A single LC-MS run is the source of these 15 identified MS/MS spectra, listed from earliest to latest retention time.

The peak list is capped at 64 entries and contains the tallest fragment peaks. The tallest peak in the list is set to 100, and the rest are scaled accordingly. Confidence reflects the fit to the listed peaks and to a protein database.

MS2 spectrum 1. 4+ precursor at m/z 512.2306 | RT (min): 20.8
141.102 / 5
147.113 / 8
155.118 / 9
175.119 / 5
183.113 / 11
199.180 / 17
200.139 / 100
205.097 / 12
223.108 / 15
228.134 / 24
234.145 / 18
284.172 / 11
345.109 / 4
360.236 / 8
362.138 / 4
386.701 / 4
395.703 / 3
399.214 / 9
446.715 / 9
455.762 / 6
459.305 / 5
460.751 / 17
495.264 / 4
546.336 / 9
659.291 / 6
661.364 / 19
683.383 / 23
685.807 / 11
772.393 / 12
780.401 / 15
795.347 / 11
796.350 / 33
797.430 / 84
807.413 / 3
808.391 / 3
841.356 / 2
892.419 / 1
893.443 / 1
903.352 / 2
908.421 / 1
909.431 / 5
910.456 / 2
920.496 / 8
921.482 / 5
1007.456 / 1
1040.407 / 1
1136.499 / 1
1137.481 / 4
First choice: MDDKSVPHEDYRSHDSK - 90%
Mods: none
Monoisotopic mass: 2044.8909 Da
Precursor mass error: +1.2 ppm
Intensity explained: 9%
Observed mass: 2044.893 Da
Order taken from the database: M1-V6, P7-H8, Y11-D15
Matched peaks:
  147.113 y1
  234.145 y2
  446.715 y7++
  685.807 y11++
  892.419 y7
  1007.456 y8
  1136.499 y9

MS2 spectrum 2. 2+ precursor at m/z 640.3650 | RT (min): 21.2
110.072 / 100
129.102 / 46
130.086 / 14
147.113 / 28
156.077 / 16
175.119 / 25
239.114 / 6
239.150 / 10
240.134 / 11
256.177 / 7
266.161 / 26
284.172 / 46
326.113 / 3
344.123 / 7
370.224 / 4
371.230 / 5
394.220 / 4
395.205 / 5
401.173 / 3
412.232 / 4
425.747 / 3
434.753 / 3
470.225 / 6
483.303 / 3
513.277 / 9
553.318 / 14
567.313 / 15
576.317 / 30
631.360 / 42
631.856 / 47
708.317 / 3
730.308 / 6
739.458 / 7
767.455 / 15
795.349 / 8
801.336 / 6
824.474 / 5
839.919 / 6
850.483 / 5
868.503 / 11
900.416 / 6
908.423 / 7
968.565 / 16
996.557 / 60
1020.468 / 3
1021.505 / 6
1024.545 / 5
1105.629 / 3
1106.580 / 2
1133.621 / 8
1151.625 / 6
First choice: VRNINGITQHK - 99%
Mods: none
Monoisotopic mass: 1278.7157 Da
Precursor mass error: -0.2 ppm
Intensity explained: 74%
Observed mass: 1278.715 Da
Order taken from the database: V1-R2, N5-I7
Matched peaks:
  110.072 imm. H
  129.102 y1-H2O
  130.086 y1-NH3
  147.113 y1
  239.150 b2-NH3
  256.177 b2
  266.161 y2-H2O
  284.172 y2
  370.224 b3
  394.220 y3-H2O
  395.205 y3-NH3
  412.232 y3
  425.747 b8-H2O++
  434.753 b8++
  483.303 b4
  513.277 y4
  567.313 b10++
  631.360 precursor-H2O++
  631.856 precursor-NH3++
  739.458 a7
  767.455 b7
  850.483 b8-H2O
  868.503 b8
  968.565 a9
  996.557 b9
  1024.545 y9
  1105.629 a10
  1133.621 b10

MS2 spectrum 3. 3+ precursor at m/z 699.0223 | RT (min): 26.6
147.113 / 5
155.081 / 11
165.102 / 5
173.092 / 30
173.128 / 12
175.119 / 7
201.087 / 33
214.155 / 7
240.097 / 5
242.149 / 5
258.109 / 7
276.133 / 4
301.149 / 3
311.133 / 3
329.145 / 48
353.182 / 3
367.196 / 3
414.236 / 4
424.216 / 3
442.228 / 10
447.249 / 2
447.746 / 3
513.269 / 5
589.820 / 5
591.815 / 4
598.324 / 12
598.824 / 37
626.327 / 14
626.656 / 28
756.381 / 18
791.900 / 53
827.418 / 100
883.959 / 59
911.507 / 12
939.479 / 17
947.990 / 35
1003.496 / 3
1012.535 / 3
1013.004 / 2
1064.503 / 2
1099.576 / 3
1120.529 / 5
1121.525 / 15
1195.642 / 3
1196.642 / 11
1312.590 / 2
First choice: AEQLAAEAERDQPPRAQSK - 98%
Mods: none
Monoisotopic mass: 2094.0454 Da
Precursor mass error: -0.2 ppm
Intensity explained: 72%
Observed mass: 2094.045 Da
Order taken from the database: A1-E2, E7-E9, R10-D11, Q12-S18
Matched peaks:
  147.113 y1
  173.092 a2
  201.087 b2
  214.155 QL-CO internal
  240.097 EQ-H2O internal
  242.149 QL internal
  258.109 EQ internal
  301.149 a3
  311.133 b3-H2O
  329.145 b3
  414.236 a4
  424.216 b4-H2O
  442.228 b4
  447.249 y8-H2O++
  447.746 y8-NH3++
  513.269 b5
  591.815 y10++
  756.381 y13++
  791.900 y14++
  827.418 y15++
  883.959 y16++
  911.507 y8
  939.479 y17-NH3++
  947.990 y17++
  1003.496 y18-H2O++

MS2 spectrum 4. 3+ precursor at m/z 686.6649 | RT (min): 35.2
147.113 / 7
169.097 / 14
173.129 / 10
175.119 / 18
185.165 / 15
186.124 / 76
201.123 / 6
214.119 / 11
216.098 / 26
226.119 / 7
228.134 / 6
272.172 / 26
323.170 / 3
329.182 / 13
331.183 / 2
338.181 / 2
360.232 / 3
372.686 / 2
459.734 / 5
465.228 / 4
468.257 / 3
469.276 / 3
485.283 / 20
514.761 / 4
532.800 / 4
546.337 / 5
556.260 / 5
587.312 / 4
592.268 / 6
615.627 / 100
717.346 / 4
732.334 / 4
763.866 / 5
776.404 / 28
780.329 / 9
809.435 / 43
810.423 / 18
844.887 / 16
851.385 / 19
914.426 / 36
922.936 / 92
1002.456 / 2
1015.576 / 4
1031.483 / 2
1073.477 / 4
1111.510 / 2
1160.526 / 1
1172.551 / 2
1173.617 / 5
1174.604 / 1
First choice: NVPQGETEREYFNRYR - 90%
Mods: none
Monoisotopic mass: 2056.9715 Da
Precursor mass error: +0.7 ppm
Intensity explained: 48%
Observed mass: 2056.973 Da
Order taken from the database: N1-V2, P3-E6, T7-E10, Y11-R14
Matched peaks:
  175.119 y1
  186.124 a2
  214.119 b2
  338.181 y2
  459.734 y6++
  615.627 y14+++
  717.346 y10++
  914.426 y14-NH3++
  922.936 y14++

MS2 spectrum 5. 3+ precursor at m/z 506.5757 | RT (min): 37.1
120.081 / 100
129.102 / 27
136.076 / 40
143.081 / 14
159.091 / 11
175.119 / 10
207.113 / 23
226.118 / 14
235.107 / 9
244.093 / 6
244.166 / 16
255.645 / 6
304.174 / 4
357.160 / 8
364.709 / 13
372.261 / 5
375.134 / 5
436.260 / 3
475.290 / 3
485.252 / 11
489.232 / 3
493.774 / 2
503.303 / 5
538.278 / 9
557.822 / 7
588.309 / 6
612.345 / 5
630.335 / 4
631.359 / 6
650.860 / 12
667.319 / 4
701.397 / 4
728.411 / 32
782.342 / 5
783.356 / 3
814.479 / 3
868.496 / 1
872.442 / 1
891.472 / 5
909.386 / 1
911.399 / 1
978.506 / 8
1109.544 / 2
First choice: FSSSMSYPQMKPK - 99%
Mods: none
Monoisotopic mass: 1516.7054 Da
Precursor mass error: -0.1 ppm
Intensity explained: 71%
Observed mass: 1516.705 Da
Order taken from the database: F1-S2, P12-K13
Matched peaks:
  120.081 imm. F
  129.102 y1-H2O
  136.076 imm. Y
  207.113 a2
  226.118 PQ internal
  235.107 b2
  244.166 y2
  357.160 PQM internal
  364.709 y6++
  372.261 y3
  485.252 PQMK internal
  503.303 y4
  631.359 y5
  728.411 y6
  891.472 y7
  978.506 y8
  1109.544 y9
Apparently also in the isolation window: FRSFEDEEIQKHLQSK (4+, m/z 506.01): b2 304.174, y4 475.290, b4 538.278, y5 612.345, b5 667.319, b6 782.342, y7 868.496

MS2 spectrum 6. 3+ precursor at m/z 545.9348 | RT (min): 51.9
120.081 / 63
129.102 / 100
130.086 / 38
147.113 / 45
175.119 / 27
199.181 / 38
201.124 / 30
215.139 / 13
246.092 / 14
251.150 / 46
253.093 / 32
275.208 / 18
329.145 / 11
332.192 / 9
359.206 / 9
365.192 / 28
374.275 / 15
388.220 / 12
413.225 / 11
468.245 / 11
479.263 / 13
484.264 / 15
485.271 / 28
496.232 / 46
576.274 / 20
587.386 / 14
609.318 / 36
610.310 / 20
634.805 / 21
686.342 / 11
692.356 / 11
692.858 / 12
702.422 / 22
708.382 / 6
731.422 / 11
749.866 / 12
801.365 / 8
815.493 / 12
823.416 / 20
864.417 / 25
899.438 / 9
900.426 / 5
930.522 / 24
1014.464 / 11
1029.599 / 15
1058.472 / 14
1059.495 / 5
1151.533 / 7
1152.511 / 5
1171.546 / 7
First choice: HDFSFDRVFPPGSK - 90%
Mods: none
Monoisotopic mass: 1634.7841 Da
Precursor mass error: -1.0 ppm
Intensity explained: 41%
Observed mass: 1634.783 Da
Order taken from the database: F3-R7, V8-F9, P11-S13
Matched peaks:
  120.081 imm. F
  129.102 y1-H2O
  130.086 y1-NH3
  147.113 y1
  253.093 b2
  388.220 y4
  468.245 y5-NH3
  485.271 y5
  576.274 b9++
  610.310 y11-NH3++
  692.356 y12++
  692.858 y12++ M+1
  731.422 y7
  749.866 y13++
  1151.533 b9
Apparently also in the isolation window: LHNMIVDLDNVVKK (3+, m/z 546.64): b2 251.150, y2 275.208, b3 365.192, y3 374.275, b4 496.232, y5 587.386, b5 609.318, b6 708.382, b7 823.416, y8 930.522, y9 1029.599

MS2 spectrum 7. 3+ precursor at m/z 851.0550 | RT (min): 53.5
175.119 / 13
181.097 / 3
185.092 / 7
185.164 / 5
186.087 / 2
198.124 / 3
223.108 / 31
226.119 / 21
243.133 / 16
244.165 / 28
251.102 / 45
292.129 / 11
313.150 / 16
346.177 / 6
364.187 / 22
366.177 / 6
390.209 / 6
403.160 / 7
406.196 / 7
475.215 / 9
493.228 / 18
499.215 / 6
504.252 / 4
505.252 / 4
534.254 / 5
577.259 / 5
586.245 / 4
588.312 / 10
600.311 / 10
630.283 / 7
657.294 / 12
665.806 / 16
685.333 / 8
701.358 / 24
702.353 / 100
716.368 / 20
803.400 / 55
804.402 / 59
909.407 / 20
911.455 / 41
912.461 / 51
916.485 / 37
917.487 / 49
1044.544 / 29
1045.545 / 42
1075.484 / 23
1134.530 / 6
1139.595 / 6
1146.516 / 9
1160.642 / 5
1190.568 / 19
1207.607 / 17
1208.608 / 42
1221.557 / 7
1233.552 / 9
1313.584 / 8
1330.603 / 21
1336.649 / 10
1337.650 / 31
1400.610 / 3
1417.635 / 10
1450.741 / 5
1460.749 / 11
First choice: AGPGTTYNFPQSPSANEMTNNQPK - 90%
Mods: none
Monoisotopic mass: 2550.1445 Da
Precursor mass error: -0.5 ppm
Intensity explained: 23%
Observed mass: 2550.143 Da
Order taken from the database: A1-P3, G4-F9, P10-Q11, N16-M18, N20-Q22, P23-K24
Matched peaks:
  198.124 a3
  226.119 b3
  244.165 y2
  313.150 PQS internal
  366.177 b5-H2O
  499.215 PSANE internal
  600.311 y5
  630.283 b7-H2O
  657.294 y12-NH3++
  665.806 y12++
  701.358 y6
  909.407 b9
  1075.484 y9
  1134.530 b11
  1146.516 y10
  1221.557 b12
  1233.552 y11
  1313.584 y12-NH3
  1330.603 y12
  1400.610 y13-NH3
  1417.635 y13
Apparently also in the isolation window: SYIEYQLTPTNTNR (2+, m/z 850.42): y1 175.119, b2 251.102, b3 364.187, y3 390.209, b4 493.228, y4 504.252, y6 702.353, y7 803.400, y8 916.485, y9 1044.544, y10 1207.607, y11 1336.649

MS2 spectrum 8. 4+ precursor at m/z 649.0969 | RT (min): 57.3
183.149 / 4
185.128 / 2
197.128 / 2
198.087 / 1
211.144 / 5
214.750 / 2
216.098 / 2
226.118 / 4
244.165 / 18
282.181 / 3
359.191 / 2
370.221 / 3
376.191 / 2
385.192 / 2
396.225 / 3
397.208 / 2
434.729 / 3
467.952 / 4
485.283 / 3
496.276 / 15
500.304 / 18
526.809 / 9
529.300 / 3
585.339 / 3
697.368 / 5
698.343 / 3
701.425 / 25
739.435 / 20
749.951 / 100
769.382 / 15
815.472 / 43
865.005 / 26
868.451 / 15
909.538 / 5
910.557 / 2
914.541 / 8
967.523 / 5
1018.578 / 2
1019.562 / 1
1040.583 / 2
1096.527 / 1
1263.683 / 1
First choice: VPHSEHAKAPMGPLTMGLPLAVDPK - 90%
Mods: none
Monoisotopic mass: 2592.3556 Da
Precursor mass error: +1.1 ppm
Intensity explained: 18%
Observed mass: 2592.358 Da
Order taken from the database: V1-P2, H3-T15, G17-L18, P19-L20, A21-V22, P24-K25
Matched peaks:
  197.128 b2
  244.165 y2
  359.191 y3
  370.221 y7++
  434.729 b8-H2O++
  529.300 y5
  739.435 y7
  868.451 b8-H2O
  909.538 y9
  1040.583 y10

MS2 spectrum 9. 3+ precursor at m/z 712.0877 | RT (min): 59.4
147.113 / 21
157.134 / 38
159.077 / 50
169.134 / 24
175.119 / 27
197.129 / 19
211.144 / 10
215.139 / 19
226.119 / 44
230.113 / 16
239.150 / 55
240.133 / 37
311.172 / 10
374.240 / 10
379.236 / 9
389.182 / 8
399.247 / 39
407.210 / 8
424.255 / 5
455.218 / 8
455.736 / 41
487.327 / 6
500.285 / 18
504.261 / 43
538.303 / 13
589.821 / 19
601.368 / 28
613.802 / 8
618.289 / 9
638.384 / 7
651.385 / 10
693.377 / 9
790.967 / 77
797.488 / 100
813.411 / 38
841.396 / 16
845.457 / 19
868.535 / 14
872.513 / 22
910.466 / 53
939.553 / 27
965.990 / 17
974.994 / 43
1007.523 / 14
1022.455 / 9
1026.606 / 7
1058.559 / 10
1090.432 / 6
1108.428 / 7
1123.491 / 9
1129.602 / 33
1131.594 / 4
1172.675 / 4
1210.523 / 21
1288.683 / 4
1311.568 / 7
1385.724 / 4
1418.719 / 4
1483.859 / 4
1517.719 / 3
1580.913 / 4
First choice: QKPSIPPTLTKAPSLTDLVK - 90%
Mods: none
Monoisotopic mass: 2133.2409 Da
Precursor mass error: +0.2 ppm
Intensity explained: 22%
Observed mass: 2133.241 Da
Order taken from the database: Q1-K2, P3-I5, P7-L9, T10-A12, P13-V19
Matched peaks:
  147.113 y1
  239.150 b2-H2O
  240.133 b2-NH3
  638.384 PPTLTK internal
  651.385 b6
  790.967 y15++
  872.513 y8
  939.553 y18++
  1172.675 y11
  1483.859 y14
  1580.913 y15

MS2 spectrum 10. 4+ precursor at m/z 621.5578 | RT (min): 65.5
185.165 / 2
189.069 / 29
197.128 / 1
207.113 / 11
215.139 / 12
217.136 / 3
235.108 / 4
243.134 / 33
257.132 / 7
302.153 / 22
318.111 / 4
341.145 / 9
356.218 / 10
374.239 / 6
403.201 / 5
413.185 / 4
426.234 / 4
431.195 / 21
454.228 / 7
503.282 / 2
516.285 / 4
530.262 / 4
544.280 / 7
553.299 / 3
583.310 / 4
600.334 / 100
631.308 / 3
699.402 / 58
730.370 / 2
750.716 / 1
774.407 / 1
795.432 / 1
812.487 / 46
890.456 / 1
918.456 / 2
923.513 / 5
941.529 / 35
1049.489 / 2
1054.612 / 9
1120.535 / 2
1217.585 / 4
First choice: FSFANHSSLFKPAMSTVSFYSK - 90%
Mods: none
Monoisotopic mass: 2482.1991 Da
Precursor mass error: +1.2 ppm
Intensity explained: 8%
Observed mass: 2482.202 Da
Order taken from the database: F1-S2, F3-H6, S7-K11, S15-T16, F19-K22
Matched peaks:
  207.113 a2
  235.108 b2
  544.280 y4
  631.308 y5
  730.370 y6
  890.456 y16++
  918.456 y8
  1049.489 y9
  1120.535 y10
  1217.585 y11
Apparently also in the isolation window: GMLEIVPENIK (2+, m/z 621.84): b2 189.069, b3 302.153, y3 374.239, b4 431.195, y4 503.282, y5 600.334, y6 699.402, y7 812.487, y8 941.529, y9 1054.612

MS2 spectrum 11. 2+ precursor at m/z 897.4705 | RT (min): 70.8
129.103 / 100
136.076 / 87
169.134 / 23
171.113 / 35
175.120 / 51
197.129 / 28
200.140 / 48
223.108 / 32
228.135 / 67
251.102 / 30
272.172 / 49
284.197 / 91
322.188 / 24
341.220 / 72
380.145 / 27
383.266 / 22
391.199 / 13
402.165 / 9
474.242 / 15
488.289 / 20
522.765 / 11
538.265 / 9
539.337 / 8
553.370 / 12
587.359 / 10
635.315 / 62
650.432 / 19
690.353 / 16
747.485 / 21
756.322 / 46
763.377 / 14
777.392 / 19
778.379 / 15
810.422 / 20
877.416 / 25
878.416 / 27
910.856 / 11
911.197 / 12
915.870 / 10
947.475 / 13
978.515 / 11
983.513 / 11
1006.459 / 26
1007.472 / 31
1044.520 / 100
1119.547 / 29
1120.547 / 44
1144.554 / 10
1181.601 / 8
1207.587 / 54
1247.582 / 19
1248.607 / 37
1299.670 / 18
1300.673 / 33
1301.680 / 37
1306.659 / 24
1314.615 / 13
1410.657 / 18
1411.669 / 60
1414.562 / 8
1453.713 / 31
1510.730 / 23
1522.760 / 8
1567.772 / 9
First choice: NLLFVYPHSLNFSSR - 99%
Mods: none
Monoisotopic mass: 1792.9261 Da
Precursor mass error: +0.2 ppm
Intensity explained: 33%
Observed mass: 1792.926 Da
Order taken from the database: N1-L2, S9-S14
Matched peaks:
  136.076 imm. Y
  175.120 y1
  200.140 a2
  228.135 b2
  341.220 b3
  474.242 y8++
  488.289 b4
  522.765 y9++
  587.359 b5
  810.422 y7
  947.475 y8
  1044.520 y9
  1207.587 y10
  1306.659 y11
  1453.713 y12

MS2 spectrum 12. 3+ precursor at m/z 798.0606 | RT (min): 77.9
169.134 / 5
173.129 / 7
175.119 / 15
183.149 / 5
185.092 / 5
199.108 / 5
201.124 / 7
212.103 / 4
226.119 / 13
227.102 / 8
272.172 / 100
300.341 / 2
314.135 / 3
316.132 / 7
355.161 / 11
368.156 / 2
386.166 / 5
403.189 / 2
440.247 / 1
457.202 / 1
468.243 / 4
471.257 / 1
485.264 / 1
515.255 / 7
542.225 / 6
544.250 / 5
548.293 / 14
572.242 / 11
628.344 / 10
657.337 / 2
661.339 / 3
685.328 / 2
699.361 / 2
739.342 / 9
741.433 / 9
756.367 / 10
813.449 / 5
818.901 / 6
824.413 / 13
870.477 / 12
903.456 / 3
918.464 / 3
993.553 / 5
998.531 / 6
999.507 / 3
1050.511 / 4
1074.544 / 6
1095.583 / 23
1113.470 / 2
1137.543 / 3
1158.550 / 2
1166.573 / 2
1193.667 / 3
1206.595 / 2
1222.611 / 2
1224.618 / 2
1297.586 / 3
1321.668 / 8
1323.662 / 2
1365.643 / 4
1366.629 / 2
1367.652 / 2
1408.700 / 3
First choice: LAPSSNWPMSPEPQEILQDPR - 99%
Mods: none
Monoisotopic mass: 2391.1529 Da
Precursor mass error: +3.0 ppm
Intensity explained: 73%
Observed mass: 2391.160 Da
Order taken from the database: L1-W7, P8-M9, Q18-D19
Matched peaks:
  175.119 y1
  185.092 PS internal
  199.108 PE-CO internal
  226.119 PQ internal
  227.102 PE internal
  272.172 y2
  314.135 SPE internal
  316.132 PMS internal
  355.161 EPQ internal
  386.166 PSSN internal
  468.243 PQEI internal
  515.255 y4
  542.225 PMSPE internal
  548.293 y9++
  572.242 PSSNW internal
  628.344 y5
  661.339 y11++
  739.342 b7-NH3
  741.433 y6
  756.367 b7
  818.901 y14++
  870.477 y7
  998.531 y8
  1095.583 y9
  1206.595 y10-H2O
  1224.618 y10
  1297.586 b12
  1321.668 y11
  1408.700 y12

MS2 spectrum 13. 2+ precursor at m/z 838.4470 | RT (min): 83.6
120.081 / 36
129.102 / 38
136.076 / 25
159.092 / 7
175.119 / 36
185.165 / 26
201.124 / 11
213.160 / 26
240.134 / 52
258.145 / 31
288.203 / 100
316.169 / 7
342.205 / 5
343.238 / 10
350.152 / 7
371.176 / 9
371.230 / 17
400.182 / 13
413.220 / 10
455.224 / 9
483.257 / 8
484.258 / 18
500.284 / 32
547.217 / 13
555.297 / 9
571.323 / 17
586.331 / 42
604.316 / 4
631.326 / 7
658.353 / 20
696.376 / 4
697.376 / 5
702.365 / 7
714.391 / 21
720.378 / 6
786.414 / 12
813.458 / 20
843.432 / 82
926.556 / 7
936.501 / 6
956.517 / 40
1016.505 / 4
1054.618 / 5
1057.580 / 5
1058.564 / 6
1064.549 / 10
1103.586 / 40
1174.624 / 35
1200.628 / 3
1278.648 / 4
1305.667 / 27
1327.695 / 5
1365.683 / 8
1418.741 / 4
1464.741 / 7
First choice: ASVIMAFIGQSAPDIR - 99%
Mods: none
Monoisotopic mass: 1674.8763 Da
Precursor mass error: +1.9 ppm
Intensity explained: 69%
Observed mass: 1674.879 Da
Order taken from the database: A1-V3, P13-D14
Matched peaks:
  120.081 imm. F
  175.119 y1
  185.165 VI-CO internal
  213.160 VI internal
  240.134 b3-H2O
  258.145 b3
  288.203 y2
  316.169 IMA internal
  343.238 a4
  350.152 MAF internal
  371.230 b4
  483.257 y4-NH3
  484.258 b5-H2O
  500.284 y4
  555.297 b6-H2O
  571.323 y5
  658.353 y6
  702.365 b7-H2O
  720.378 b7
  786.414 y7
  843.432 y8
  956.517 y9
  1103.586 y10
  1174.624 y11
  1305.667 y12
  1418.741 y13

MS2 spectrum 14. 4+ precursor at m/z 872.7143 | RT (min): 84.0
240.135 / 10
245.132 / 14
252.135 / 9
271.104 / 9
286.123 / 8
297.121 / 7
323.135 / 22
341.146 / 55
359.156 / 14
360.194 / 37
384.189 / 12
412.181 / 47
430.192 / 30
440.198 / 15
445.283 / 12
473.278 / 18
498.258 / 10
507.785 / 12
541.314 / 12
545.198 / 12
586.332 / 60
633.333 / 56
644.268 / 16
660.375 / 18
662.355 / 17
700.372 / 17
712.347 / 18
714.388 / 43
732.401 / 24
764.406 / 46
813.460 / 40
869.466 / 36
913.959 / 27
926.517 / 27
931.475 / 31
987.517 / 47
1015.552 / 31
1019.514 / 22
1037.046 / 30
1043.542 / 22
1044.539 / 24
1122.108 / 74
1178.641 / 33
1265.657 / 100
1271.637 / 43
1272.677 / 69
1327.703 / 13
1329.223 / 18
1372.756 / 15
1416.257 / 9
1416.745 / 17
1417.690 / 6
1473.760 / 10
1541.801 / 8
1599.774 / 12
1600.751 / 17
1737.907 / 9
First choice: ETQAINSSLSTLGLVIMALSNKESHVPYRNSK - 90%
Mods: none
Monoisotopic mass: 3486.8141 Da
Precursor mass error: +4.0 ppm
Intensity explained: 35%
Observed mass: 3486.828 Da
Order taken from the database: E1-Q3, I5-N6, S10-T11, G13-L14, I16-V26, P27-K32
Matched peaks:
  341.146 b3-H2O
  359.156 b3
  360.194 VPY internal
  412.181 b4-H2O
  430.192 b4
  764.406 y6
  987.517 y17++
  1037.046 y18++
  1122.108 y20++
  1178.641 y21++
  1272.677 y23++
  1329.223 y24++
  1372.756 y25++
  1416.257 y26++

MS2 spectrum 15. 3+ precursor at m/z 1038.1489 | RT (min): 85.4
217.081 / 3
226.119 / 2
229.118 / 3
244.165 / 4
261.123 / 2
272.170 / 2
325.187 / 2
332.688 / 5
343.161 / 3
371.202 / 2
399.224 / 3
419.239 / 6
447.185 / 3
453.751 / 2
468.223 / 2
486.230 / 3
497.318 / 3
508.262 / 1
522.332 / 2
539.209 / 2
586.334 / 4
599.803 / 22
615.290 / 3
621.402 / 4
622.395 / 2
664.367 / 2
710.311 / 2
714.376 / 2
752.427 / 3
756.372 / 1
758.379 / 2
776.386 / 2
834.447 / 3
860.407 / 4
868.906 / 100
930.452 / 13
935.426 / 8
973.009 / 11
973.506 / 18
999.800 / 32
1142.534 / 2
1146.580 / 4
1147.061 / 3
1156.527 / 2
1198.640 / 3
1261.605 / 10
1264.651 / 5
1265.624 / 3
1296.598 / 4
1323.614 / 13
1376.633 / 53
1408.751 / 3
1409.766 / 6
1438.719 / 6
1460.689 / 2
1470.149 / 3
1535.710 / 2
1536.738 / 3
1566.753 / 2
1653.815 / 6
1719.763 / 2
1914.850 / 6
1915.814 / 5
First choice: DVRDTTLEPYADPYYDYEIERFWR - 90%
Mods: none
Monoisotopic mass: 3111.4250 Da
Precursor mass error: -0.1 ppm
Intensity explained: 61%
Observed mass: 3111.425 Da
Order taken from the database: V2-R3, T5-L7, P9-A11, P13-D16, Y17-E18, I19-E20, F22-R24
Matched peaks:
  217.081 DT internal
  261.123 PY internal
  332.688 y4++
  371.202 b3
  447.185 PYAD internal
  453.751 y6++
  468.223 b4-H2O
  486.230 b4
  508.262 y3
  599.803 y8++
  664.367 y4
  776.386 y5-NH3
  868.906 y12++
  930.452 b8
  999.800 y23+++
  1156.527 y17++
  1261.605 b11
  1296.598 y9-NH3
  1376.633 b12
  1914.850 b16

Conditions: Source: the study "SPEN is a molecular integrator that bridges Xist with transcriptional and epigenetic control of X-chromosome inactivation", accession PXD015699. The specimen is from Mus musculus. Proteins were subjected to digestion with trypsin. Fragmentation: HCD; instrument: Q Exactive HF-X.